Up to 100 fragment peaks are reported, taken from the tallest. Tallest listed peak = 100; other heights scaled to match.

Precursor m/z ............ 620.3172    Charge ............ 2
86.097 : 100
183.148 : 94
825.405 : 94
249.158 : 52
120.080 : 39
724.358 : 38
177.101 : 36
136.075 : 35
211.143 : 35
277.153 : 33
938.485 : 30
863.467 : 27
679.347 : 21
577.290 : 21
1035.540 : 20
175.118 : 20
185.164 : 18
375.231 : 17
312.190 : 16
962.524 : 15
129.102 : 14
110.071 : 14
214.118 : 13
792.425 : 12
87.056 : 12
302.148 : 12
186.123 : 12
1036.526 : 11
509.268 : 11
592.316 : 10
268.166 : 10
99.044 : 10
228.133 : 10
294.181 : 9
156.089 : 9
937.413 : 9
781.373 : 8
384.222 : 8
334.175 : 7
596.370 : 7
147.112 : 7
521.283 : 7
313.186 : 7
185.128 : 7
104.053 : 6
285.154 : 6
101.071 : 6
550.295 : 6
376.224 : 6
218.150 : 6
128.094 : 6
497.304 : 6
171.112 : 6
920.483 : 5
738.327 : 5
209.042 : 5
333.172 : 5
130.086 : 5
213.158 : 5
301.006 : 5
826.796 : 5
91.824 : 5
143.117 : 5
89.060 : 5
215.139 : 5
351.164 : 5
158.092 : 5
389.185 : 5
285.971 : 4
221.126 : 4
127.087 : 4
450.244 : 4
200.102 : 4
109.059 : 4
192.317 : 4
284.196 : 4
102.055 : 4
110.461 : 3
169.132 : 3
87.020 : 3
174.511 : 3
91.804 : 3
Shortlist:
1. GFPLTFSDVTR (99%)
PTMs: none
Elemental formula: C57H86N14O17
Theoretical neutral mass: 1238.6295 Da
Precursor error: -7.8 ppm
Intensity explained: 40%
Bond coverage: 7 of 10
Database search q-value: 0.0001
Observed mass: 1238.620 Da
Order taken from the database: G1-F2, S7-D8, V9-T10
Marked peaks: imm L/I at 86.097 | imm F at 120.080 | y1-NH3 at 158.092 | y1 at 175.118 | a2 at 177.101 | PLT-H2O internal at 294.181 | b3 at 302.148 | PLT internal at 312.190 | y3 at 375.231 | y9-H2O++ at 509.268 | y5 at 577.290 | y6 at 724.358 | y7 at 825.405 | y8-H2O at 920.483 | y8 at 938.485 | y9 at 1035.540
Apparently also in the isolation window: IYVAISAAGAFR, 2+, precursor 619.85. Ions: b2 at 277.153 | y4 at 450.244 | y5 at 521.283 | y6 at 592.316 | y7 at 679.347 | y8 at 792.425 | y9 at 863.467

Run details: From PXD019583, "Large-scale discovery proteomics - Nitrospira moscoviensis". This one is from Nitrospira moscoviensis. Sample details: run type: fraction series; strain: M-1; genome: NZ_CP011801.1; material: cells; medium: NOB mineral salts medium with nitrite; setting: membrane bioreactor, steady state; extract: soluble protein fraction, high pH reversed-phase fractionated; fraction: high pH fraction 7. The sample was digested using trypsin. MS used: Q Exactive.